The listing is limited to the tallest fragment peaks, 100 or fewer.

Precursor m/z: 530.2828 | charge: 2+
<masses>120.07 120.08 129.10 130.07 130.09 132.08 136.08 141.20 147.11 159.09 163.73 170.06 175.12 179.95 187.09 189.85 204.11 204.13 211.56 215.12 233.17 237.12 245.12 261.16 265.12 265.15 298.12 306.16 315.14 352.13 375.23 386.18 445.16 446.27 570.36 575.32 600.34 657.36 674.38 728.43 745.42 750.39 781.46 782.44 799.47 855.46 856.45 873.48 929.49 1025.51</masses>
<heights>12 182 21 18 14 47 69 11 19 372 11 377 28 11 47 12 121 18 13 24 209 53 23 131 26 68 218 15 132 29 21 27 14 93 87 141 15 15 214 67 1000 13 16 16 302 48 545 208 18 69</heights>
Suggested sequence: WQAVEALSR, 99%
Formula: C47H74N14O14
Bonds covered: 7 of 8
From protein: Tripeptidyl-peptidase 2 (LOC113501996, A0A7E5WG84)
Residues: 1215-1223
Species: Trichoplusia ni
Precursor neutral mass: 1058.551 Da
Order taken from the database: L7-S8
Fragment matches:
* 175.12 = y1
* 375.23 = y3
* 446.27 = y4
* 575.32 = y5
* 674.38 = y6
* 745.42 = y7
* 873.48 = y8
* 315.14 = b2
* 386.18 = b3
* 245.12 = y2-NH3
* 657.36 = y6-NH3
* 855.46 = y8-H2O
* 856.45 = y8-NH3
* 298.12 = b2-NH3
* 159.09 = imm. W

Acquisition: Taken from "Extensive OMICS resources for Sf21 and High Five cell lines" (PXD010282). The study covers Spodoptera frugiperda and Trichoplusia ni. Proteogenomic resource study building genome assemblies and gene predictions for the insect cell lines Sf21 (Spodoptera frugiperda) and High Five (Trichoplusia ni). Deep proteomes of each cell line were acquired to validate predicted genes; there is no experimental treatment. Sample details: strain: High Five; material: cells; extract: tryptic peptides, high pH reversed-phase prefractionated; method: MaxQuant Andromeda peak list, HCD FTMS. Peptides were generated by digestion with trypsin. Charge deconvolution was applied to those fragments whose charge was readable.